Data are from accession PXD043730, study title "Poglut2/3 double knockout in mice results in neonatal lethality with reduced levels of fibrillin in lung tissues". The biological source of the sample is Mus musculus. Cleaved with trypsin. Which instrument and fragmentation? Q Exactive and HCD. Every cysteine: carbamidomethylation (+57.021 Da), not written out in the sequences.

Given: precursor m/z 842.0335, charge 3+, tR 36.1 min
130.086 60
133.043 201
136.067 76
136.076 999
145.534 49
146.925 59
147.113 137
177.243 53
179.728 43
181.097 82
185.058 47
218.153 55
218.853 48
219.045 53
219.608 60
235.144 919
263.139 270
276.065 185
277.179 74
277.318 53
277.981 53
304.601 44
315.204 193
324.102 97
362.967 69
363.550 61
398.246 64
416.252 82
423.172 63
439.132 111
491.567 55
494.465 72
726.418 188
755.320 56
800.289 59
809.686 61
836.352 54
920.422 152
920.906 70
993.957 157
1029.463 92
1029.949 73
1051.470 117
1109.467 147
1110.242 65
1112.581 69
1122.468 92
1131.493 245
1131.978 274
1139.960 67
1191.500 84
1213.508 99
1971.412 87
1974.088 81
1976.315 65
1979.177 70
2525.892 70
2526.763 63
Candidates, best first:
  VYCDFSTGETCIQAQPVNTPAK with a calcium ion in place of two protons (+37.947 Da) (unlocalised) (prob. 40%)
  none of these (prob. 60%)
Fragment matches:
130.086 60 y1-NH3
133.043 201 immonium C(cam)
136.067 76 ?
136.076 999 immonium Y
145.534 49 ?
146.925 59 ?
147.113 137 y1
177.243 53 ?
179.728 43 ?
181.097 82 ?
185.058 47 ?
218.153 55 y2
218.853 48 ?
219.045 53 ?
219.608 60 ?
235.144 919 a2
263.139 270 b2
276.065 185 internal-CD
277.179 74 ?
277.318 53 ?
277.981 53 ?
304.601 44 ?
315.204 193 y3
324.102 97 internal-YC
362.967 69 ?
363.550 61 ?
398.246 64 y4-H2O
416.252 82 y4
423.172 63 b3
439.132 111 internal-YCD
491.567 55 ?
494.465 72 ?
726.418 188 y7
755.320 56 ?
800.289 59 ?
809.686 61 ?
836.352 54 parent-NH3+++
920.422 152 y17++
920.906 70 ?
993.957 157 y18++
1029.463 92 ?
1029.949 73 ?
1051.470 117 y19++
1109.467 147 ?
1110.242 65 ?
1112.581 69 ?
1122.468 92 y20-H2O++
1131.493 245 y20++
1131.978 274 ?
1139.960 67 ?
1191.500 84 ?
1213.508 99 ?
1971.412 87 ?
1974.088 81 ?
1976.315 65 ?
1979.177 70 ?
2525.892 70 ?
2526.763 63 ?